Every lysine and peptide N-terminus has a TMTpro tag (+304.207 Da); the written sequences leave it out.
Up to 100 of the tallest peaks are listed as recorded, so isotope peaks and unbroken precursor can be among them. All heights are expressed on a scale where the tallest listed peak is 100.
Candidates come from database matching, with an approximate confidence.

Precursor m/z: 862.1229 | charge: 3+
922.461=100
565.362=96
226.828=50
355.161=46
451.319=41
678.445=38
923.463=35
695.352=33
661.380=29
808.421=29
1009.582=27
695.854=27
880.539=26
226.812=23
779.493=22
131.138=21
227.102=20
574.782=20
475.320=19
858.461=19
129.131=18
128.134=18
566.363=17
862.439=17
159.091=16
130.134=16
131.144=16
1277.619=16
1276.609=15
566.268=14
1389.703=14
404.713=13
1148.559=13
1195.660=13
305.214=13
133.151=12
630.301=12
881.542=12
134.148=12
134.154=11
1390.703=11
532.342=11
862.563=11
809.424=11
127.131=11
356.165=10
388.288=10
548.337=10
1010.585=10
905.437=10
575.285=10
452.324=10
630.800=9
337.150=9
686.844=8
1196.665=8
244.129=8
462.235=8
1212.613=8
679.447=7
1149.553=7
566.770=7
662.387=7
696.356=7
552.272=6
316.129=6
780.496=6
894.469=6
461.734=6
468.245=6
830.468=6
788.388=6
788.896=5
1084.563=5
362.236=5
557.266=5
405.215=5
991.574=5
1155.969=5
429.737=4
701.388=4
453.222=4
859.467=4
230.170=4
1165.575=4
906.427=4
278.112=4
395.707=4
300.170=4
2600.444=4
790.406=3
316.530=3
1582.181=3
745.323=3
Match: GLGEM[Oxidation]NPEQLWETTLNK
Conf.: 99%
Alternatives: none
Modifications: oxidation on M5 | Formula: C101[13C]14H184N24[15N]4O36S | Mass error: -1.2 ppm | Intensity explained: 72% | Cleavages seen: 15 of 16 | Protein's organism: Bdellovibrio bacteriovorus | Precursor neutral mass: 2583.347 Da | Order not shown by the fragments: P7-E8
Explained peaks: 922.46 is b6 | 565.36 is y2 | 355.16 is internal PEQ | 451.32 is y1 | 678.45 is y3 | 923.46 is b6 M+1 | 661.38 is b4 | 808.42 is b5 | 1009.58 is y6 | 880.54 is y5 | 779.49 is y4 | 131.14 is tag reporter | 227.10 is internal PE | 475.32 is b2 | 858.46 is b6-CH4SO | 129.13 is tag reporter | 128.13 is tag reporter | 566.36 is y2 M+1 | 159.09 is imm W | 130.13 is tag reporter | 131.14 is tag reporter | 1277.62 is b9 M+1 | 1276.61 is b9 | 1389.70 is b10 | 1148.56 is b8 | 1195.66 is y7 | 305.21 is cleaved tag | 133.15 is tag reporter | 881.54 is y5 M+1 | 134.15 is tag reporter | 134.15 is tag reporter | 1390.70 is b10 M+1 | 532.34 is b3 | 809.42 is b5 M+1 | 127.13 is tag reporter | 356.17 is internal PEQ M+1 | 548.34 is y2-NH3 | 1010.59 is y6 M+1 | 905.44 is b6-NH3 | 452.32 is y1 M+1 | 337.15 is internal PEQ-H2O | 1196.67 is y7 M+1 | 1212.61 is b9-CH4SO | 679.45 is y3 M+1 | 1149.55 is b8 M+1 | 662.39 is b4 M+1 | 316.13 is internal WE | 780.50 is y4 M+1 | 894.47 is a6 | 468.25 is internal PEQL | 1084.56 is b8-CH4SO | 362.24 is b1 | 991.57 is y6-H2O | 859.47 is b6-CH4SO M+1 | 300.17 is internal LW | 790.41 is b5-H2O

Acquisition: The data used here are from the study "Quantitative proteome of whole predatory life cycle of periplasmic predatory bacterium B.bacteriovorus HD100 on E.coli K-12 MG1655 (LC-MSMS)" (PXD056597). Sample species: Bdellovibrio bacteriovorus HD100. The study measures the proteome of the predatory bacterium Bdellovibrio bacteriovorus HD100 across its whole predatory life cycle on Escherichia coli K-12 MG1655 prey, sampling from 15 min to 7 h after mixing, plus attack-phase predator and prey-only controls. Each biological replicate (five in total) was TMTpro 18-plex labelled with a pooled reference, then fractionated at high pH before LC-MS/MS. Recorded for this sample: strain: HD100 and K-12 MG1655; material: cell pellet; genotype: wild type; medium: Ca/HEPES buffer. Proteins were proteolysed with trypsin. Note that the instrument was Orbitrap Fusion Lumos.